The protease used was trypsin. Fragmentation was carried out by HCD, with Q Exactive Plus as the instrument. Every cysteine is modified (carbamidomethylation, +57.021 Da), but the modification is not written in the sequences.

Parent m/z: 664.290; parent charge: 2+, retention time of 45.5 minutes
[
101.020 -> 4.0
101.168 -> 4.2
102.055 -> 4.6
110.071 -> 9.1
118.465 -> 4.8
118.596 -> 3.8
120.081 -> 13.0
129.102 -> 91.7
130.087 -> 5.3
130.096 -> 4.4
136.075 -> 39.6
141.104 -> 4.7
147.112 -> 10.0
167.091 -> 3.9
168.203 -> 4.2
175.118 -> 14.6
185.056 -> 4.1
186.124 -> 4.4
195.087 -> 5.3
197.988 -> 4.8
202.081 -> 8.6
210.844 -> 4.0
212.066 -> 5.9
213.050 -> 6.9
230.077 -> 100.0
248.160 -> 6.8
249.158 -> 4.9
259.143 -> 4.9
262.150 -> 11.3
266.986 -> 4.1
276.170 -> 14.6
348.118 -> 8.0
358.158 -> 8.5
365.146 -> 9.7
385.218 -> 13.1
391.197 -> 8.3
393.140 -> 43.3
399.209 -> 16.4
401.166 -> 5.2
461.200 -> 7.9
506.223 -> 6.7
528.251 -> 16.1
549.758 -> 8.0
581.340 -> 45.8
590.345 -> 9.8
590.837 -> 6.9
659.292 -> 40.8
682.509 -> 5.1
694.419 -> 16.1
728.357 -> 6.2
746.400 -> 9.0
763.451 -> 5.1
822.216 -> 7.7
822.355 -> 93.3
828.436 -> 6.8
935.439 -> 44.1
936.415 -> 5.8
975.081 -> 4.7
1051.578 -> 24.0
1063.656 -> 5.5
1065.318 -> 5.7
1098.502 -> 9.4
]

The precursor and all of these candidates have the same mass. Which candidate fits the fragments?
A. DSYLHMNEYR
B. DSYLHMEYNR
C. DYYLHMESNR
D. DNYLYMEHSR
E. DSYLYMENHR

Answer: D, DNYLYMEHSR. Matches (b and y ions) = 1 for A, 1 for B, 1 for C, 12 for D and 1 for E.

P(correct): 99%
Peak annotations:
* 230.077 = b2
* 822.355 = y6
* 935.439 = y7
* 393.140 = b3
* 659.292 = y5
* 136.075 = Imm-Y
* 399.209 = y3
* 528.251 = y4
* 175.118 = y1
* 262.150 = y2
* 365.146 = a3
* 1098.502 = y8
* 110.071 = Imm-H
* 202.081 = a2
* 391.197 = int NYL
* 549.758 = y8++
* 213.050 = b2-NH3
* 506.223 = b4
* 212.066 = b2-H2O
* 102.055 = Imm-E